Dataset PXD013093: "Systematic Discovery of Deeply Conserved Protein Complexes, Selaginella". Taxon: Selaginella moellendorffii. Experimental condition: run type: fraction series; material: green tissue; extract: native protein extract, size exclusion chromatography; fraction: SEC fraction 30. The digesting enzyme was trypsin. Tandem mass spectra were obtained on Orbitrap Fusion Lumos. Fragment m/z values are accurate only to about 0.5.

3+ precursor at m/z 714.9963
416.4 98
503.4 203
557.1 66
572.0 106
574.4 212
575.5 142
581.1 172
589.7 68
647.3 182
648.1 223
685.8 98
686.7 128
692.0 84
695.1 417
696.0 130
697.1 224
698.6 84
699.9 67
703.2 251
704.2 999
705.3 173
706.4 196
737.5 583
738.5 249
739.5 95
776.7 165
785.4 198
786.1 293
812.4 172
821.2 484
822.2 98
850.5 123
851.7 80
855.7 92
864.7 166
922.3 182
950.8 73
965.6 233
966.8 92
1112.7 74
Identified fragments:
416.4	y(4)+
503.4	y(5)+ +S
574.4	y(6)+ +A
737.5	y(7)+ +Y
850.5	y(8)+ +I
965.6	y(9)+ +D
1112.7	y(10)+ +F
557.1	y(10)++
686.7	y(13)++ +DGS
589.7	b(11)++
647.3	b(12)++ +D
704.2	b(13)++ +I
785.4	b(14)++ +Y
821.2	b(15)++ +A
864.7	b(16)++ +S
922.3	b(17)++ +D
950.8	b(18)++ +G
581.1	b(11)-H2O++
695.1	b(13)-H2O++
855.7	b(16)-H2O++
738.5	y(7)+ iso1
851.7	y(8)+ iso1
966.8	y(9)+ iso1
Call: RWSPSGTDGSFDIYASDGPK
Confidence: secure
Modified residues: none | Theoretical neutral mass: 2141.9654 Da | Precursor error: +0.8 ppm | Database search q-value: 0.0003 | Organism: Selaginella moellendorffii | Residues whose order the peaks leave open: R1-T7, D8-S10, P19-K20